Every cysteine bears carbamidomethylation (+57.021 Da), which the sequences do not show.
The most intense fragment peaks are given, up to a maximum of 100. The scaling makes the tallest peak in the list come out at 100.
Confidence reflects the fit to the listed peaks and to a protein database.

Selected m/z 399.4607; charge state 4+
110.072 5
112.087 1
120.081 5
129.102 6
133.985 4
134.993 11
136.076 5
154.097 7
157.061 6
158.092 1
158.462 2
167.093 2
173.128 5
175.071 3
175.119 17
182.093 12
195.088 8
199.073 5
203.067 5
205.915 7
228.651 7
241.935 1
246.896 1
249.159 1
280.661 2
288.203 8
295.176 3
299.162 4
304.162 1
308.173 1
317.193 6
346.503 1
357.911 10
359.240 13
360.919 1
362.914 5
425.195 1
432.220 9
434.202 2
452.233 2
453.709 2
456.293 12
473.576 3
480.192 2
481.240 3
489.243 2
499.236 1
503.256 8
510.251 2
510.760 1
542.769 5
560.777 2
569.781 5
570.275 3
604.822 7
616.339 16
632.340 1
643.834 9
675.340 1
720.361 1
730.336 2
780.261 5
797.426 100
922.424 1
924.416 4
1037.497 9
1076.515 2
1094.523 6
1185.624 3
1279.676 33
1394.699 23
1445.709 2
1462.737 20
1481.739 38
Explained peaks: 112.087 immonium R-17 | 136.076 immonium Y | 158.092 y1-17 | 173.128 a2 | 175.119 y1 | 280.661 y4^2 | 304.162 y2 | 432.220 y3 | 452.233 b8-17^2 | 604.822 y9^2 | 675.340 y5 | 1279.676 y10 | 1394.699 y11 | 1481.739 y12
Likeliest peptide: LSDAYRITDKQER - firm, 99%
Mods: none
Precursor mass error: +1.6 ppm
Cleavages seen: 9 of 12
Measured neutral mass: 1593.814 Da
Order not fixed by the main ion series: Y5-T8

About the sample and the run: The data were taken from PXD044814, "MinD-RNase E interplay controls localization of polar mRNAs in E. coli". Organism(s): Escherichia coli. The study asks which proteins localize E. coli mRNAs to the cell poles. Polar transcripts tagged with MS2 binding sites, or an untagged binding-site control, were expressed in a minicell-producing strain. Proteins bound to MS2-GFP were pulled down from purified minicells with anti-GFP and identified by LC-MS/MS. Proteins were subjected to digestion with trypsin. These spectra were measured on Q Exactive Plus. Peaks come from MaxQuant's processed lists, in which most multiply charged fragments are given as 1+.